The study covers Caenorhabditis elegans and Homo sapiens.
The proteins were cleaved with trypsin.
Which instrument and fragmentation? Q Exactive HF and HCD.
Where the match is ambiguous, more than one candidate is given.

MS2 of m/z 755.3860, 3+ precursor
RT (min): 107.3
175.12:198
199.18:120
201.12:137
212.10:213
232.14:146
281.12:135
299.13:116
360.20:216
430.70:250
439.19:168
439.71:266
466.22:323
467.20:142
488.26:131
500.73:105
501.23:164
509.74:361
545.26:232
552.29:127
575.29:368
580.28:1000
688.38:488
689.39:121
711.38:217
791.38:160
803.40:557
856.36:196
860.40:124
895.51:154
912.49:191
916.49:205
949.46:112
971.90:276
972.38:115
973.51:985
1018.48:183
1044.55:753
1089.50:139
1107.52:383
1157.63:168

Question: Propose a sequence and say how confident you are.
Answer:
1. HNTNLPNSASAIAGIDLSQGAGR - 0.99

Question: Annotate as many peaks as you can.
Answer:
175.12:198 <y1>
199.18:120 <n/a>
201.12:137 <internal-LS>
212.10:213 <internal-PN>
232.14:146 <y2>
281.12:135 <internal-PNS-H2O>
299.13:116 <internal-PNS>
360.20:216 <y4>
430.70:250 <b8-H2O++>
439.19:168 <n/a>
439.71:266 <b8++>
466.22:323 <b9-H2O++>
467.20:142 <b4>
488.26:131 <y5>
500.73:105 <n/a>
501.23:164 <n/a>
509.74:361 <b10-H2O++>
545.26:232 <b11-H2O++>
552.29:127 <a5>
575.29:368 <y6>
580.28:1000 <b5>
688.38:488 <y7>
689.39:121 <n/a>
711.38:217 <n/a>
791.38:160 <b7>
803.40:557 <y8>
856.36:196 <n/a>
860.40:124 <b8-H2O>
895.51:154 <n/a>
912.49:191 <n/a>
916.49:205 <y9>
949.46:112 <n/a>
971.90:276 <n/a>
972.38:115 <n/a>
973.51:985 <y10>
1018.48:183 <b10-H2O>
1044.55:753 <y11>
1089.50:139 <b11-H2O>
1107.52:383 <b11>
1157.63:168 <y12>